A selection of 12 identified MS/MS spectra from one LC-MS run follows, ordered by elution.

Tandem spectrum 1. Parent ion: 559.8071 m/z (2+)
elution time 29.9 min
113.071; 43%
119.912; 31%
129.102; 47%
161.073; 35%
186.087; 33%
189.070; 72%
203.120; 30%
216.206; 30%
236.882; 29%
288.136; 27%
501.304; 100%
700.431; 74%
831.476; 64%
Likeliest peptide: GMVMAKPGTVK
Conf.: high
Matched intensity: 68%; Bonds covered: 4 of 10; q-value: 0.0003; Neutral mass: 1117.600 Da; Residues whose order the peaks leave open: G1-M2, A5-K6, P7-K11
Ion assignments: {"129.10": "y1-H2O", "161.07": "a2", "189.07": "b2", "288.14": "b3", "501.30": "y5", "700.43": "y7", "831.48": "y8"}

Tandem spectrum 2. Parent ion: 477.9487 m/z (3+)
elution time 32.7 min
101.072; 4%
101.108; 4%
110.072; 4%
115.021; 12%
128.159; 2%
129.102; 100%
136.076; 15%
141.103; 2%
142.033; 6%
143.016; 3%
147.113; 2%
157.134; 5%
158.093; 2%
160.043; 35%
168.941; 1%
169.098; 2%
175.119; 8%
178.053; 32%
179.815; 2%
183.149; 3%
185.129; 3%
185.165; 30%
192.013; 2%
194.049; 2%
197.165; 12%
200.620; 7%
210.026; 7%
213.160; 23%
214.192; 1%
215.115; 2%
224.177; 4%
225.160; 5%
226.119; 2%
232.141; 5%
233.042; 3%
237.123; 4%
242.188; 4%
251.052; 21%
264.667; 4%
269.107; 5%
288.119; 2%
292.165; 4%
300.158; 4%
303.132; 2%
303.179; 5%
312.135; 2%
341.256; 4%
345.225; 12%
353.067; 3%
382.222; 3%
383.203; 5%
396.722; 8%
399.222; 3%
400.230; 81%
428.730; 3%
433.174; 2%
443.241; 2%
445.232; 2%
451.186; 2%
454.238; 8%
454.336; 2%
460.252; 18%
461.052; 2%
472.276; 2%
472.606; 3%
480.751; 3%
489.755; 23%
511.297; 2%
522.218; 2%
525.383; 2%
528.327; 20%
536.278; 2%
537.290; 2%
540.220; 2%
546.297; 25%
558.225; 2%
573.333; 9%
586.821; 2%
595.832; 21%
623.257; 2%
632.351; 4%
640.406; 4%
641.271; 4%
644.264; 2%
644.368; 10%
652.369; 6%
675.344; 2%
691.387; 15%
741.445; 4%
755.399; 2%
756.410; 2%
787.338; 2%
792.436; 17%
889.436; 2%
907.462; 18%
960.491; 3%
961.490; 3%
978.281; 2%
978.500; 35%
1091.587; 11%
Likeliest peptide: KLVIADTYKPAGR
Conf.: very high
Matched intensity: 57%; Bonds covered: 12 of 12; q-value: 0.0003; Neutral mass: 1430.824 Da; Residues whose order the peaks leave open: none
Ion assignments: {"101.11": "a1", "136.08": "immonium Y", "141.10": "internal-PA-CO", "157.13": "internal-IA-CO", "158.09": "y1-NH3", "169.10": "internal-PA", "175.12": "y1", "185.13": "internal-IA", "185.17": "internal-LV-CO", "200.62": "y4 2+", "213.16": "internal-LV", "214.19": "a2", "215.12": "y2-NH3", "224.18": "b2-H2O", "225.16": "b2-NH3", "226.12": "internal-PAG", "232.14": "y2", "242.19": "b2", "264.67": "y5 2+", "288.12": "internal-ADT", "292.17": "internal-YK", "300.16": "internal-IAD", "303.18": "y3", "341.26": "b3", "382.22": "y4-H2O", "383.20": "y4-NH3", "396.72": "y7 2+", "399.22": "internal-VIAD", "400.23": "y4", "445.23": "y8-H2O 2+", "451.19": "internal-ADTY", "454.24": "y8 2+", "454.34": "b4", "472.28": "prec-NH3 3+", "472.61": "prec-NH3 3+ iso1", "480.75": "y9-H2O 2+", "489.76": "y9 2+", "511.30": "y5-NH3", "525.38": "b5", "528.33": "y5", "537.29": "y10-H2O 2+", "546.30": "y10 2+", "586.82": "y11-H2O 2+", "595.83": "y11 2+", "640.41": "b6", "652.37": "y12 2+", "691.39": "y6", "741.45": "b7", "792.44": "y7", "907.46": "y8", "960.49": "y9-H2O", "961.49": "y9-NH3", "978.50": "y9", "1091.59": "y10"}

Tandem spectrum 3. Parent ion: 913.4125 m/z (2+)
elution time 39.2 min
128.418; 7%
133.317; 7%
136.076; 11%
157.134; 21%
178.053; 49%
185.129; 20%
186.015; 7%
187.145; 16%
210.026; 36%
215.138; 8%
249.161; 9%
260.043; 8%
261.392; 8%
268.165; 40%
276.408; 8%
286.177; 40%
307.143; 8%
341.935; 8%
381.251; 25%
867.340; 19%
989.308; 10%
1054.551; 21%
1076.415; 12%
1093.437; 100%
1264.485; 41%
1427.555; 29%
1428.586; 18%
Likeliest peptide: AITIYGNPENC[+57.0215]TNAC[+57.0215]K
Conf.: high
Matched intensity: 67%; Bonds covered: 7 of 15; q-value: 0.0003; Neutral mass: 1824.810 Da; Residues whose order the peaks leave open: A1-I2, G6-N7, P8-E9, N10-A14, C15-K16
Ion assignments: {"136.08": "immonium Y", "157.13": "a2", "185.13": "b2", "187.15": "internal-IT-CO", "215.14": "internal-IT", "268.17": "b3-H2O", "286.18": "b3", "307.14": "y2", "381.25": "b4-H2O", "867.34": "y7", "1076.42": "y9-NH3", "1093.44": "y9", "1264.49": "y11", "1427.56": "y12"}

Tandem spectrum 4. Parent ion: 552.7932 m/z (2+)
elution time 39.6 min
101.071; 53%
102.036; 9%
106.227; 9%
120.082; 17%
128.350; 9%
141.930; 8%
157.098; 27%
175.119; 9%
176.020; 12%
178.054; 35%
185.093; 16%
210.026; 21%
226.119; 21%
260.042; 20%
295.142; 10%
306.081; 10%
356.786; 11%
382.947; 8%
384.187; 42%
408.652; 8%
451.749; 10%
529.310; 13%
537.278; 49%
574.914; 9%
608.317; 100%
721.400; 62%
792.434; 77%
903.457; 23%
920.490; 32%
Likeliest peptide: SPQAIAGAFSR
Conf.: very high
Matched intensity: 75%; Bonds covered: 6 of 10; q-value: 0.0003; Neutral mass: 1103.572 Da; Residues whose order the peaks leave open: S1-P2, G7-S10
Ion assignments: {"101.07": "immonium Q", "120.08": "immonium F", "157.10": "a2", "175.12": "y1", "185.09": "b2", "226.12": "internal-PQ", "295.14": "b3-H2O", "384.19": "b4", "451.75": "y9-H2O 2+", "537.28": "y5", "608.32": "y6", "721.40": "y7", "792.43": "y8", "903.46": "y9-NH3", "920.49": "y9"}

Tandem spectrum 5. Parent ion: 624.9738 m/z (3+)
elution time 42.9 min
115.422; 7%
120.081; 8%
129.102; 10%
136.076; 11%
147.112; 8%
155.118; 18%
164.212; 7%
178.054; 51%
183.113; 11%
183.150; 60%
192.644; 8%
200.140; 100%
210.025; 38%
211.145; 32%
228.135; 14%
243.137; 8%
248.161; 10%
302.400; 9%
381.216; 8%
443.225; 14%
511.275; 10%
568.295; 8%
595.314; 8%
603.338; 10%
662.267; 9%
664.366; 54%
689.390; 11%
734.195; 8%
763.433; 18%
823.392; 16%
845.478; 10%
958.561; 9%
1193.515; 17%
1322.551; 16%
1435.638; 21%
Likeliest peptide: NIPIIEDDDDDEKITK
Conf.: high
Matched intensity: 33%; Bonds covered: 6 of 15; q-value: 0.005; Neutral mass: 1871.900 Da; Residues whose order the peaks leave open: N1-I2, P3-I4, D7-I14
Ion assignments: {"129.10": "y1-H2O", "147.11": "y1", "200.14": "a2", "228.14": "b2", "248.16": "y2", "568.30": "internal-PIIED", "823.39": "y14 2+", "1193.52": "y10", "1322.55": "y11", "1435.64": "y12"}

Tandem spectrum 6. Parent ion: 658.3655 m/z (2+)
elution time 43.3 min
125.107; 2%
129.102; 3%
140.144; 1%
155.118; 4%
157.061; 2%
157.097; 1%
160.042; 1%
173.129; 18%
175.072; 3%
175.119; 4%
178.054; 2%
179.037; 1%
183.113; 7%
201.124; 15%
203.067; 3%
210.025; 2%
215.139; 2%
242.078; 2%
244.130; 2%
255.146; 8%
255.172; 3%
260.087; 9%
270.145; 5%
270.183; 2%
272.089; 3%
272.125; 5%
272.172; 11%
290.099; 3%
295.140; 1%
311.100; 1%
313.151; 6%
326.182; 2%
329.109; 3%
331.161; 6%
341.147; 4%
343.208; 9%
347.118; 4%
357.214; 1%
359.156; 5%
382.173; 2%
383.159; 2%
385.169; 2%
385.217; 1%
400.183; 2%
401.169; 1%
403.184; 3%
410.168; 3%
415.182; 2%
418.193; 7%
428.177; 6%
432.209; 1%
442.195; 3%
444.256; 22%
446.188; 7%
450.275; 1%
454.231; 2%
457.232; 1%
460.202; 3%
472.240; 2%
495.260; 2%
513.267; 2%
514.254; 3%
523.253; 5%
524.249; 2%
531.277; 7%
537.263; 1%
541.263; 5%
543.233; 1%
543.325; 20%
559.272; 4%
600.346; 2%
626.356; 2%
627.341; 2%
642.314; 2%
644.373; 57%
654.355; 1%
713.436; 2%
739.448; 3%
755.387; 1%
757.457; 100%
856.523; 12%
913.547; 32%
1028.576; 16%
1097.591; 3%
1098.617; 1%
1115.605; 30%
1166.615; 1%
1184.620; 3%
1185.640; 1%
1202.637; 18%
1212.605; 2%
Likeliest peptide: LSSDGVLTVTAPR
Conf.: very high
Matched intensity: 81%; Bonds covered: 12 of 12; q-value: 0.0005; Neutral mass: 1314.716 Da; Residues whose order the peaks leave open: none
Ion assignments: {"129.10": "internal-GV-CO", "157.06": "internal-SS-H2O", "157.10": "internal-GV", "173.13": "a2", "175.07": "internal-SS", "175.12": "y1", "183.11": "b2-H2O", "201.12": "b2", "203.07": "internal-SD", "215.14": "internal-LT", "242.08": "internal-SDG-H2O", "255.15": "y2-NH3", "260.09": "internal-SDG", "270.15": "b3-H2O", "270.18": "internal-GVL", "272.09": "internal-SSD-H2O", "272.13": "internal-DGV", "272.17": "y2", "290.10": "internal-SSD", "326.18": "y3-NH3", "343.21": "y3", "347.12": "internal-SSDG", "359.16": "internal-SDGV", "385.17": "b4-H2O", "403.18": "b4", "432.21": "a5", "442.20": "b5-H2O", "444.26": "y4", "460.20": "b5", "531.28": "a6", "541.26": "b6-H2O", "543.33": "y5", "559.27": "b6", "626.36": "y6-H2O", "627.34": "y6-NH3", "644.37": "y6", "739.45": "y7-H2O", "755.39": "b8-H2O", "757.46": "y7", "856.52": "y8", "913.55": "y9", "1028.58": "y10", "1097.59": "y11-H2O", "1115.61": "y11", "1184.62": "y12-H2O", "1202.64": "y12"}

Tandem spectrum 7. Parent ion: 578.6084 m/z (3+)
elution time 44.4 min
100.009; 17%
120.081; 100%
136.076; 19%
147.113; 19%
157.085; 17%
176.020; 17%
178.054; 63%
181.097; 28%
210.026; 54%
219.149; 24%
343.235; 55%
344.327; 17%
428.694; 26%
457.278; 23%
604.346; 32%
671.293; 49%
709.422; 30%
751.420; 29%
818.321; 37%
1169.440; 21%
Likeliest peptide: EPPHNNM[+15.9949]FFFNPVK
Conf.: high
Matched intensity: 51%; Bonds covered: 5 of 13; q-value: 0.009; Neutral mass: 1732.803 Da; Residues whose order the peaks leave open: E1-F8, P12-V13
Ion assignments: {"120.08": "immonium F", "147.11": "y1", "343.24": "y3", "457.28": "y4", "604.35": "y5", "671.29": "b6-H2O", "751.42": "y6", "818.32": "b7-H2O"}

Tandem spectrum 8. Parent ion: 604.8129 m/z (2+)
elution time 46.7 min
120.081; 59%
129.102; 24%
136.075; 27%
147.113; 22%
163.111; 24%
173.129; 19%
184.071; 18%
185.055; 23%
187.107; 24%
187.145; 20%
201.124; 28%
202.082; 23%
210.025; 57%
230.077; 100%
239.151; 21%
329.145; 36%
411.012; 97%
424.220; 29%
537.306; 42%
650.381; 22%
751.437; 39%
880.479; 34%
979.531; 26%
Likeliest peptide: NDVETILNYK
Conf.: very high
Matched intensity: 49%; Bonds covered: 7 of 9; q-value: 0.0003; Neutral mass: 1207.611 Da; Residues whose order the peaks leave open: N1-D2, N8-Y9
Ion assignments: {"129.10": "y1-H2O", "136.08": "immonium Y", "147.11": "y1", "202.08": "a2", "230.08": "b2", "329.15": "b3", "424.22": "y3", "537.31": "y4", "650.38": "y5", "751.44": "y6", "880.48": "y7"}

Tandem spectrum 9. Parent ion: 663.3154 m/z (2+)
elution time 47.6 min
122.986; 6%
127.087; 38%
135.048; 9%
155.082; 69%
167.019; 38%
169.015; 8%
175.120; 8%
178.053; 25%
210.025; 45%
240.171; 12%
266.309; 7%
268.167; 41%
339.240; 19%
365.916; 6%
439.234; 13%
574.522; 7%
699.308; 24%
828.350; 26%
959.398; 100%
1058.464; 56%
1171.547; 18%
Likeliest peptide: GPLVMEMETYR
Conf.: very high
Matched intensity: 70%; Bonds covered: 7 of 10; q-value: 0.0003; Neutral mass: 1324.616 Da; Residues whose order the peaks leave open: G1-P2, M7-E8, T9-Y10
Ion assignments: {"127.09": "a2", "155.08": "b2", "175.12": "y1", "240.17": "a3", "268.17": "b3", "439.23": "y3", "699.31": "y5", "828.35": "y6", "959.40": "y7", "1058.46": "y8", "1171.55": "y9"}

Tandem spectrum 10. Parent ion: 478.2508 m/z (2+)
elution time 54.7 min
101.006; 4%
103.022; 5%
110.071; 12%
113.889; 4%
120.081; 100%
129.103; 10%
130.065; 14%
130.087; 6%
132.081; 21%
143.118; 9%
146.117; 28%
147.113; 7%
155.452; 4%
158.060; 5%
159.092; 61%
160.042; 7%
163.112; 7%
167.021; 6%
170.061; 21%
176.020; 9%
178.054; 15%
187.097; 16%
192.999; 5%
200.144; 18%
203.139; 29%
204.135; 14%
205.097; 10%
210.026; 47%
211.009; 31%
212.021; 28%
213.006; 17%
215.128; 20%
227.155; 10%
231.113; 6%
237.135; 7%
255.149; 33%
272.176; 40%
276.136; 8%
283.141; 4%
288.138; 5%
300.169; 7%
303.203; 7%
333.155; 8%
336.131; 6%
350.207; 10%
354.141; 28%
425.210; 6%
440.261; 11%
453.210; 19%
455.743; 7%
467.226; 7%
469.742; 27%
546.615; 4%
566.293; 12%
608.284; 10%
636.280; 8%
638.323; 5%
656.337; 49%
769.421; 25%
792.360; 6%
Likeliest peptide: WLSEHVGK
Conf.: high
Matched intensity: 35%; Bonds covered: 6 of 7; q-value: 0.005; Neutral mass: 954.487 Da; Residues whose order the peaks leave open: S3-E4
Ion assignments: {"110.07": "immonium H", "129.10": "y1-H2O", "130.09": "y1-NH3", "147.11": "y1", "159.09": "immonium W", "204.14": "y2", "272.18": "a2", "300.17": "b2", "303.20": "y3", "336.13": "internal-SEH-H2O", "354.14": "internal-SEH", "440.26": "y4", "453.21": "internal-SEHV", "467.23": "internal-LSEH", "469.74": "prec-NH3 2+", "638.32": "y6-H2O", "656.34": "y6", "769.42": "y7"}

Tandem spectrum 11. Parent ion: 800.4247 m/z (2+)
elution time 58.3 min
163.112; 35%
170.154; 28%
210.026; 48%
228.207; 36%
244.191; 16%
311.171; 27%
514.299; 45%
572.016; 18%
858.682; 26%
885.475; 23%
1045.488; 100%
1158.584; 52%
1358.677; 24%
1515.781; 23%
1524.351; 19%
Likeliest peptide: AGISLIC[+57.0215]ELEPLER
Conf.: high
Matched intensity: 52%; Bonds covered: 5 of 13; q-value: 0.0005; Neutral mass: 1598.835 Da; Residues whose order the peaks leave open: A1-I3, S4-L5, E8-E10, P11-R14
Ion assignments: {"311.17": "b4-H2O", "514.30": "y4", "885.48": "y7", "1045.49": "y8", "1158.58": "y9", "1358.68": "y11"}

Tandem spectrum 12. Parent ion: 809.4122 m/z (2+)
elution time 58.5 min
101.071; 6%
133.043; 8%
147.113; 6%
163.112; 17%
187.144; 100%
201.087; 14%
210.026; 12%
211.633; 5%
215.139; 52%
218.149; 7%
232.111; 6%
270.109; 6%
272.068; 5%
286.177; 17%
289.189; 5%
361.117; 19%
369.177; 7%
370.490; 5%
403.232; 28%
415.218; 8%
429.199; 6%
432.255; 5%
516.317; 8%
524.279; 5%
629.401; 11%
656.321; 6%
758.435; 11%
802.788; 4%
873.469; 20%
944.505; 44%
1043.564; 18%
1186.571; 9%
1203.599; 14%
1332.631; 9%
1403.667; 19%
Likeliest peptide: TIAEC[+57.0215]VADELINAAK
Conf.: very high
Matched intensity: 83%; Bonds covered: 13 of 14; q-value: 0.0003; Neutral mass: 1616.810 Da; Residues whose order the peaks leave open: T1-I2
Ion assignments: {"133.04": "immonium C(cam)", "147.11": "y1", "187.14": "a2", "201.09": "internal-AE", "215.14": "b2", "218.15": "y2", "286.18": "b3", "289.19": "y3", "361.12": "internal-AEC[+57.0215]", "403.23": "y4", "415.22": "b4", "429.20": "internal-ADEL", "516.32": "y5", "629.40": "y6", "758.44": "y7", "873.47": "y8", "944.51": "y9", "1043.56": "y10", "1186.57": "y11-NH3", "1203.60": "y11", "1332.63": "y12", "1403.67": "y13"}

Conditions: Digest: trypsin. Spectra were acquired by HCD fragmentation; the instrument was Q Exactive.